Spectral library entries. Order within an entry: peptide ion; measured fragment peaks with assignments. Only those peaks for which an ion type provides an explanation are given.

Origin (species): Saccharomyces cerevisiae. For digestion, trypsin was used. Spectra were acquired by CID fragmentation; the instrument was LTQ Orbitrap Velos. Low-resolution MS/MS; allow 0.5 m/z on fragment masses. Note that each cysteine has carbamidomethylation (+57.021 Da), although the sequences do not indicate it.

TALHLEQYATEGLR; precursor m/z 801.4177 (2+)
345.23 8 [y3+], 395.22 8 [a4+]
423.24 13 [b4+], 474.37 4 [y4+]
508.35 8 [a5+], 518.39 4 [b5-H2O+]
536.29 21 [b5+], 537.39 5 [b5+ isotope]
575.35 12 [y5+], 576.45 3 [y5+ isotope]
637.45 4 [a6+], 646.38 24 [y6+]
650.10 10 [y11-H2O++], 659.01 90 [y11++]
665.31 13 [b6+], 666.29 5 [b6+ isotope]
715.53 31 [y12++], 809.42 26 [y7+]
810.46 8 [y7+ isotope], 919.48 4 [y8-H2O+]
920.46 7 [y8-NH3+], 921.53 3 [y8-NH3+ isotope]
937.53 41 [y8+], 956.45 12 [b8+]
957.58 4 [b8+ isotope], 1027.54 6 [b9+]
1028.59 3 [b9+ isotope], 1048.62 8 [y9-H2O+]
1066.54 100 [y9+], 1067.55 39 [y9+ isotope]
1161.67 3 [y10-H2O+], 1179.64 69 [y10+]
1180.62 33 [y10+ isotope], 1257.63 3 [b11+]
1316.73 11 [y11+], 1317.67 8 [y11+ isotope]
1427.80 3 [b13+]
Match probability: 0.99

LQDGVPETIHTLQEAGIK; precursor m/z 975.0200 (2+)
357.21 2 [b3+], 388.33 3 [y4+]
485.37 5 [a5+], 513.22 4 [b5+]
645.45 3 [y6+], 710.16 10 [y13-H2O++]
719.08 48 [y13++], 758.46 6 [y7+]
797.17 20 [y15++], 859.57 13 [y8+]
860.57 7 [y8+ isotope], 935.59 2 [b9-H2O+]
978.68 3 [y9-H2O+], 996.58 24 [y9+]
997.60 10 [y9+ isotope], 1090.55 5 [b10+]
1109.64 8 [y10+], 1110.71 4 [y10+ isotope]
1210.77 8 [y11+], 1211.78 4 [y11+ isotope]
1304.80 3 [b12+], 1339.80 3 [y12+]
1432.77 2 [b13+], 1436.80 100 [y13+]
1437.79 65 [y13+ isotope], 1561.83 4 [b14+]
1562.96 3 [b14+ isotope], 1632.95 3 [b15+]
1707.97 3 [y16+], 1709.04 2 [y16+ isotope]
Match probability: 0.99

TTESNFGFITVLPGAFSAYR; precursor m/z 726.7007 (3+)
401.23 3 [b4-H2O+], 409.32 3 [y3+]
434.91 30 [y8++], 496.30 5 [y4+]
540.93 17 [y10++ or b10-H2O++], 549.89 5 [b10++]
590.46 72 [b11-H2O++], 599.50 15 [b11++]
643.39 6 [y5+], 656.04 33 [b12++]
680.32 3 [b6+], 771.47 8 [y7+]
772.55 3 [y7+ isotope], 867.43 3 [b8-NH3+]
868.52 100 [y8+], 869.51 38 [y8+ isotope]
884.45 4 [b8+], 981.62 15 [y9+]
982.58 8 [y9+ isotope], 997.62 6 [b9+]
1080.64 9 [y10+], 1098.59 4 [b10+]
1197.75 15 [b11+], 1198.67 9 [b11+ isotope]
1310.68 7 [b12+], 1311.72 3 [b12+ isotope]
Match probability: 0.99